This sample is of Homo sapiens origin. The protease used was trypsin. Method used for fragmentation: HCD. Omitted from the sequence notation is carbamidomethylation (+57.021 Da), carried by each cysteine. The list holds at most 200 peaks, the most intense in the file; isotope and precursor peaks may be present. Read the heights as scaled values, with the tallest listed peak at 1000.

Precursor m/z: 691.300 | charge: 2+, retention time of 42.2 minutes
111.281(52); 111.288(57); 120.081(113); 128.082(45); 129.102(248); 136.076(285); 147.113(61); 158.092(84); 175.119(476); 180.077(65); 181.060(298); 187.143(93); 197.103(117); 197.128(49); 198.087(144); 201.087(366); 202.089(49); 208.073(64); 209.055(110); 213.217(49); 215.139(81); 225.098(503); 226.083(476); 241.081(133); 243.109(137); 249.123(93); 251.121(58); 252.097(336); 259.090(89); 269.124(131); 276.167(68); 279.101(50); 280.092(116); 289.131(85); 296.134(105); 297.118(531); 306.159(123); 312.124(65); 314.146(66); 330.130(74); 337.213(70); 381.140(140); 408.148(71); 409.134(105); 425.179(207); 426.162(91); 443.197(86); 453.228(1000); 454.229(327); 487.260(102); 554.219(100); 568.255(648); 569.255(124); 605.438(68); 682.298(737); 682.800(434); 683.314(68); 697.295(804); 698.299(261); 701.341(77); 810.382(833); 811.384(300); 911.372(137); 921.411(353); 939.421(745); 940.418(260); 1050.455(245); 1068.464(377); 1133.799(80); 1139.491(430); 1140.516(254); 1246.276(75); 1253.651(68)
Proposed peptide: QNAEELQ(+0.98)DFMR, strong
Modified residues: deamidation on Q7 | Theoretical neutral mass: 1380.5980 Da | Intensity explained: 75% | Protein: RNA polymerase II-associated protein 3 (RPAP3, Q9H6T3) | Species: Homo sapiens
Peaks accounted for: 175.119 y(1) | 306.159 y(2) | 453.228 y(3) | 568.255 y(4) | 697.295 y(5) | 810.382 y(6) | 939.421 y(7) | 1068.464 y(8) | 1139.491 y(9) | 243.109 b(2) | 314.146 b(3) | 158.092 y(1)-NH3 | 289.131 y(2)-NH3 | 921.411 y(7)-H2O | 1050.455 y(8)-H2O | 225.098 b(2)-H2O | 226.083 b(2)-NH3 | 296.134 b(3)-H2O | 297.118 b(3)-NH3 | 425.179 b(4)-H2O | 426.162 b(4)-NH3 | 554.219 b(5)-H2O | 911.372 b(8)-H2O | 682.298 precursor-H2O^2 | 201.087 int AE | 241.081 int EE-H2O | 259.090 int EE | 330.130 int AEE | 120.081 F immonium | 202.089 int AE M+1 | 454.229 y(3) M+1 | 569.255 y(4) M+1 | 682.800 precursor-H2O^2 M+1 | 698.299 y(5) M+1 | 811.384 y(6) M+1 | 940.418 y(7) M+1